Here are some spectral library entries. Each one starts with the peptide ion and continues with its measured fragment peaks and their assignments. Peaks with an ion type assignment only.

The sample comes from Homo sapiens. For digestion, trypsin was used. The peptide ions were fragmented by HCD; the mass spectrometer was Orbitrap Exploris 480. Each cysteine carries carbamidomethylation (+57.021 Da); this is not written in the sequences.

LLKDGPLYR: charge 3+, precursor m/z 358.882
(136.076, 20) imm. Y
(175.119, 50) y1
(199.181, 20) a2
(242.187, 10) LK internal
(338.182, 41) y2
(357.214, 7) LKD internal
(416.219, 10) y7-NH3^2
(424.735, 29) y7^2
(451.268, 25) y3
(527.314, 10) b5
(548.320, 9) y4
(605.339, 66) y5
(720.368, 100) y6
(848.465, 9) y7
Reliability: 99%

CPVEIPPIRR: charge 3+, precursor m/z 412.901
(133.043, 51) a1
(169.134, 46) PV-CO internal
(175.120, 40) y1
(197.129, 19) PV internal
(201.124, 18) VE-CO internal
(229.119, 25) VE internal
(311.196, 23) y5-NH3^2
(319.709, 94) y5^2
(326.171, 17) PVE internal
(359.558, 29) y9^3
(376.252, 33) y6^2
(406.898, 28) parent-H2O^3
(431.764, 21) y7-H2O^2
(440.772, 71) y7^2
(490.306, 100) y8^2
(524.330, 14) y4-NH3
(538.835, 47) y9^2
(541.357, 19) y4
(621.380, 16) y5-NH3
(638.409, 45) y5
Reliability: 99%

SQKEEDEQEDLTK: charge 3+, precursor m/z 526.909
(129.102, 100) y1-H2O
(130.086, 31) y1-NH3
(147.113, 61) y1
(199.072, 13) b2-NH3
(216.098, 47) b2
(230.149, 15) y2-H2O
(245.077, 19) ED internal
(248.161, 70) y2
(361.245, 38) y3
(373.133, 10) DEQ internal
(423.678, 10) b7^2
(473.237, 17) b4
(476.272, 37) y4
(502.212, 19) KEED internal
(587.302, 21) y5-H2O
(602.279, 16) b5
(605.313, 75) y5
(673.799, 11) y11-NH3^2
(682.314, 18) y11^2
(699.299, 9) b6-H2O
(700.280, 10) b6-NH3
(715.361, 10) y6-H2O
(716.347, 54) y6-NH3
(717.313, 32) b6
(733.374, 28) y6
(844.401, 11) y7-H2O
(846.348, 11) b7
Reliability: 99%

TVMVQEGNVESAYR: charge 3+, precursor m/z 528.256
(136.076, 44) imm. Y
(159.077, 11) SA internal
(173.128, 100) a2
(175.119, 40) y1
(201.124, 45) b2
(228.134, 11) VQ internal
(321.157, 11) y2-NH3
(332.163, 19) b3
(338.182, 17) y2
(359.174, 10) MVQ internal
(496.252, 67) y4
(607.279, 16) y5-H2O
(625.294, 72) y5
(724.364, 22) y6
(895.428, 11) y8
Reliability: 99%

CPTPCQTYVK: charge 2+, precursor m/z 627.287
(129.102, 26) y1-H2O
(130.086, 18) y1-NH3
(133.043, 27) a1
(136.075, 28) imm. Y
(147.112, 35) y1
(171.113, 12) PT-CO internal
(199.107, 18) PT internal
(230.094, 15) a2
(246.179, 14) y2
(258.090, 41) b2
(341.126, 6) b3-H2O
(359.138, 55) b3
(386.148, 11) PCQ internal
(409.241, 6) y3
(448.220, 53) y7^2
(487.196, 8) TPCQ internal
(489.736, 8) y8-H2O^2
(498.744, 8) y8^2
(510.291, 12) y4
(547.265, 7) y9^2
(618.274, 8) parent-H2O^2
(638.346, 9) y5
(650.255, 10) PCQTY internal
(749.329, 10) PCQTYV internal
(798.379, 18) y6
(827.317, 11) b7-H2O
(845.329, 8) b7
(895.431, 100) y7
(990.379, 8) b8-H2O
(996.484, 24) y8
(1093.532, 8) y9
Reliability: 99%